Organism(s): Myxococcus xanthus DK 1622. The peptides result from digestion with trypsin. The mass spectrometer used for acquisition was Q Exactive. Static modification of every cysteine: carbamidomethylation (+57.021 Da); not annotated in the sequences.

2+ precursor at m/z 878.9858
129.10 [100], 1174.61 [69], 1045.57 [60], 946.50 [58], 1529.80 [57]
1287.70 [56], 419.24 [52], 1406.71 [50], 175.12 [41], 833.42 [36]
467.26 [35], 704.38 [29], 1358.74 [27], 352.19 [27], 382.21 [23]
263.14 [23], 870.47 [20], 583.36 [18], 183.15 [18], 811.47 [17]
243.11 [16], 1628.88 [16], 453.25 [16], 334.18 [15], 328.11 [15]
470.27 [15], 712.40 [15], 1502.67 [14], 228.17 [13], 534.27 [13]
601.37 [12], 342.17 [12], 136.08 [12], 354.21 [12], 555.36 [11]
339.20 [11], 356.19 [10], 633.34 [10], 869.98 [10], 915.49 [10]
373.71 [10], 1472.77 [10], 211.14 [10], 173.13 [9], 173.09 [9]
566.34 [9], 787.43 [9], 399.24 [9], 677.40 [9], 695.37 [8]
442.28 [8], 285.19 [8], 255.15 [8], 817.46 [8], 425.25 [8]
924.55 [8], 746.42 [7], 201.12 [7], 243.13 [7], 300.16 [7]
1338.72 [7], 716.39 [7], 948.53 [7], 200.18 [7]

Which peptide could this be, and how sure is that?
KVGNALEVIEAVDMLR, 99%

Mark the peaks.
y1 175.12
y3 419.24
y4 534.27
y5 633.34
y6 704.38
y7 833.42
y8 946.50
y9 1045.57
y10 1174.61
y11 1287.70
y12 1358.74
y13 1472.77
y14 1529.80
y15 1628.88
b2 228.17
b3 285.19
b4 399.24
b5 470.27
b6 583.36
b7 712.40
b8 811.47
b9 924.55
b13 1338.72
b2-NH3 211.14
b4-NH3 382.21
b5-NH3 453.25
b6-NH3 566.34
b7-NH3 695.37
a2 200.18
a5 442.28
a6 555.36
prec-H2O²⁺ 869.98
prec-NH3²⁺ 870.47
internal GNA 243.11
internal LE 243.13
internal EAV 300.16
internal GNAL 356.19

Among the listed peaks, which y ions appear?
y1, y3, y4, y5, y6, y7, y8, y9, y10, y11, y12, y13, y14 and y15.

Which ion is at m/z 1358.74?
mz=1358.74; ion=y12; description=the last 12 residues (ALEVIEAVDMLR), charge 1+